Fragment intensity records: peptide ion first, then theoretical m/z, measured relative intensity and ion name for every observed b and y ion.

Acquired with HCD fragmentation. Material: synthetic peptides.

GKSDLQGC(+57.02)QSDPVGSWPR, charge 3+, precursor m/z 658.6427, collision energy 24
175.1190 10 y1
186.1237 60 b2
272.1717 90 y2
388.1827 30 b4
399.7165 899 y7++
423.6924 20 b8++
457.2299 70 y8++
458.2510 70 y3
487.7216 60 b9++
500.7460 10 y9++
501.2667 100 b5
531.2377 80 b10++
545.2831 90 y4
564.7753 30 y10++
588.7511 400 b11++
602.3045 669 y5
629.3253 220 b6
637.2775 60 b12++
644.7906 40 y11++
673.3013 80 y12++
686.3468 40 b7
686.8117 130 b13++
701.3729 150 y6
715.3224 20 b14++
737.3306 50 y13++
758.8384 20 b15++
798.4257 999 y7
846.3774 80 b8
913.4526 140 y8
974.4360 50 b9
1000.4847 150 y9
1061.4680 60 b10
1128.5432 20 y10
1176.4950 400 b11

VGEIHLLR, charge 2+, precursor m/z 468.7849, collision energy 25
157.0972 150 b2
175.1190 110 y1
269.6766 150 y4++
286.1397 360 b3
288.2030 130 y2
326.2187 250 y5++
381.7291 140 b7++
390.7400 170 y6++
399.2238 70 b4
401.2871 260 y3
419.2507 999 y7++
536.2827 100 b5
538.3460 699 y4
649.3668 80 b6
651.4301 250 y5
762.4509 50 b7
780.4727 130 y6
837.4941 300 y7

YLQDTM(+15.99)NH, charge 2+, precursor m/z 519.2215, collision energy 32
156.0768 410 y1
259.6050 82 y4++
270.1197 370 y2
277.1547 465 b2
317.1185 14 y5++
381.1478 150 y6++
405.2133 41 b3
417.1551 233 y3
437.6898 110 y7++
518.2028 520 y4
520.2402 27 b4
633.2297 999 y5
761.2883 766 y6
874.3723 287 y7

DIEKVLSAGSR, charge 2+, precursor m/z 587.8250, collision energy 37
175.1190 90 y1
229.1183 270 b2
319.1725 60 y3
358.1609 80 b3
390.2096 100 y4
409.2481 110 y8++
473.7694 50 y9++
477.2416 470 y5
486.2558 40 b4
530.3115 20 y10++
585.3243 120 b5
590.3256 999 y6
689.3940 959 y7
698.4083 10 b6
817.4890 340 y8
946.5316 330 y9

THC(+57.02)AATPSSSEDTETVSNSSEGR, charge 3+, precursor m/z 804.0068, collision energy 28
175.1190 30 y1
232.1404 120 y2
239.1139 140 b2
361.1830 40 y3
399.1445 60 b3
413.6793 10 b8++
448.2150 90 y4
470.1816 100 b4
535.2471 150 y5
541.2188 200 b5
622.7460 40 b12++
642.2664 480 b6
649.2900 260 y6
673.2699 90 b13++
736.3220 999 y7
737.7912 80 b14++
739.3192 10 b7
788.3150 70 b15++
826.3512 60 b8
835.3904 350 y8
837.8492 20 b16++
884.8770 40 y17++
913.3832 40 b9
936.4381 460 y9
1000.4153 40 b10
1065.4807 190 y10
1129.4579 60 b11
1166.5284 90 y11
1244.4849 90 b12
1281.5553 70 y12
1345.5325 20 b13
1410.5979 20 y13
1474.5751 20 b14

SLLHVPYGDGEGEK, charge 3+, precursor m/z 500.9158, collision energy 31
147.1128 120 y1
201.1234 180 b2
275.6710 30 b5++
276.1554 40 y2
317.6376 30 y6++
324.1974 90 b6++
333.1768 290 y3
434.2398 20 b8++
451.2664 340 b4
462.2195 60 y4
476.2064 170 y9++
519.2409 509 y5
525.7405 10 y10++
550.3348 609 b5
594.2700 30 y11++
634.2679 270 y6
647.3875 170 b6
650.8120 80 y12++
691.2893 999 y7
707.3541 10 y13++
810.4509 40 b7
854.3527 270 y8
867.4723 20 b8
951.4054 779 y9
1050.4739 170 y10

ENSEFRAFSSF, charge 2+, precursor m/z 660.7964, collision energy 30
166.0863 999 y1
244.0928 220 b2
253.1183 879 y2
331.1248 70 b3
340.1503 150 y3
714.3569 250 y6
763.3369 100 b6
834.3741 100 b7
861.4254 500 y7
981.4424 280 b8
990.4680 290 y8
1068.4745 280 b9
1077.5000 629 y9
1155.5065 170 b10

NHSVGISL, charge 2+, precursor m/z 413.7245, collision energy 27
132.1019 559 y1
219.1339 999 y2
252.1091 240 b2
339.1411 100 b3
348.1772 70 b7++
438.2096 100 b4
495.2310 579 b5
608.3151 639 b6
695.3471 260 b7

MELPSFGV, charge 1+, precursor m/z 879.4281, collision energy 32
118.0863 10 y1
175.1077 60 y2
261.0904 330 b2
322.1761 270 y3
374.1744 140 b3
409.2082 80 y4
471.2272 20 b4
506.2609 999 y5
558.2592 20 b5
619.3450 150 y6
705.3276 30 b6

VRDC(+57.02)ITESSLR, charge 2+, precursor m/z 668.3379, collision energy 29
175.1190 999 y1
256.1768 129 b2
371.2037 435 b3
462.2671 764 y4
591.3097 129 y5
644.3185 94 b5
692.3574 411 y6
874.4088 599 b7
965.4720 576 y8
1048.4728 153 b9
1080.4990 952 y9
1161.5569 411 b10